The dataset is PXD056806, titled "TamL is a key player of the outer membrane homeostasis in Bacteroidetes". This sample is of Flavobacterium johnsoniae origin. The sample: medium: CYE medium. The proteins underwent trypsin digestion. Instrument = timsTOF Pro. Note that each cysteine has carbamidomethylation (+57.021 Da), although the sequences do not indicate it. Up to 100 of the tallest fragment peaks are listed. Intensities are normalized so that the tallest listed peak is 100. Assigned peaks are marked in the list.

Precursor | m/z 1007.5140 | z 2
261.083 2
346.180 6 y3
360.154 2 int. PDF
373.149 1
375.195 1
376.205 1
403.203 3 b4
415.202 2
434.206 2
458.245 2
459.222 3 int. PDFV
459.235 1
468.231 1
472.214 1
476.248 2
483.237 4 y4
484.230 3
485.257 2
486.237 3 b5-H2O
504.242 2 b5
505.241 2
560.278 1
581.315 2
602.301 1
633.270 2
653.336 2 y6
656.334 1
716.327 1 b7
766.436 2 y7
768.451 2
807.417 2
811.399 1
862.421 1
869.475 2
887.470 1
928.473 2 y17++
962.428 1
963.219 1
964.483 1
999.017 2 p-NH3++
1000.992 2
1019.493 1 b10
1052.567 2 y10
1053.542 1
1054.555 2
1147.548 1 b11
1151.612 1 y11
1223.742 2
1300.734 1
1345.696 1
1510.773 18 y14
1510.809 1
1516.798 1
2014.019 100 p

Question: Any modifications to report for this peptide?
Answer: Negative.

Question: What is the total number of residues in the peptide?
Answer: Residues: 19.

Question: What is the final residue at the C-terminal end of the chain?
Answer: R, that is, arginine.

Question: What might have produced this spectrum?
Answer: ASMITPDFVGQTIAVHNGR - very high, 99%

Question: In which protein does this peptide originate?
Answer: Small ribosomal subunit protein uS19 (rpsS, A5FMZ6), residues 37 to 55.